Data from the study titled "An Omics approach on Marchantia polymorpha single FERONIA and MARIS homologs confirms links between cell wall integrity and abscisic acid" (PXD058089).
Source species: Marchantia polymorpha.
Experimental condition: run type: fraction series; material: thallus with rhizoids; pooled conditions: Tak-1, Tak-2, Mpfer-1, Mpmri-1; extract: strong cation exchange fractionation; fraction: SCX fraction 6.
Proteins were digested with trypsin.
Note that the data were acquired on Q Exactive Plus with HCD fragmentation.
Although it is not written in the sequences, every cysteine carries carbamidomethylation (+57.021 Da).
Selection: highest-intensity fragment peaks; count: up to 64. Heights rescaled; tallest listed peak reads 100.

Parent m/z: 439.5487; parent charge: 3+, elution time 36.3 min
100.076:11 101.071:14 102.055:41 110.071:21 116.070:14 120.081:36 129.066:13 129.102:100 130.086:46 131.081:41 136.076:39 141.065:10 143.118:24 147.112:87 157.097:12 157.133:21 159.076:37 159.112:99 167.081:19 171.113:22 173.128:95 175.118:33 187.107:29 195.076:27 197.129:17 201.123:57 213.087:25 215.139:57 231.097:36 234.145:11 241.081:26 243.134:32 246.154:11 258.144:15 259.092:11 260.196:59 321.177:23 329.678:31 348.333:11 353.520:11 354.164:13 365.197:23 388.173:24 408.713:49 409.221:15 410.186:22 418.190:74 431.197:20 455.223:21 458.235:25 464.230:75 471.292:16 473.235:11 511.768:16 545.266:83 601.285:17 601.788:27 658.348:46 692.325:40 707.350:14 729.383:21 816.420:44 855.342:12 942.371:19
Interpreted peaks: 147.112 = y1 +K, 234.145 = y2 +S, 321.177 = y3 +S, 458.235 = y4 +H, 545.266 = y5 +S, 658.348 = y6 +L, 329.678 = y6^2, 729.383 = y7 +A, 365.197 = y7^2, 816.420 = y8 +S, 408.713 = y8^2, 473.235 = y9^2 +E, 353.520 = y10^3 +L, 259.092 = b2 +EE, 129.102 = y1-H2O, 130.086 = y1-NH3, 464.230 = y9-H2O^2, 241.081 = b2-H2O, 354.164 = b3-H2O, 102.055 = a1, 231.097 = a2, 409.221 = internal ALSH, 110.071 = imm(H)
Leading candidate: EELESALSHSSK
Confidence: very strong
Modifications: none; Formula: C54H89N15O23; Calculated monoisotopic mass: 1315.6256 Da; Bond coverage: 10 of 11; Neutral mass: 1315.624 Da; Order taken from the database: none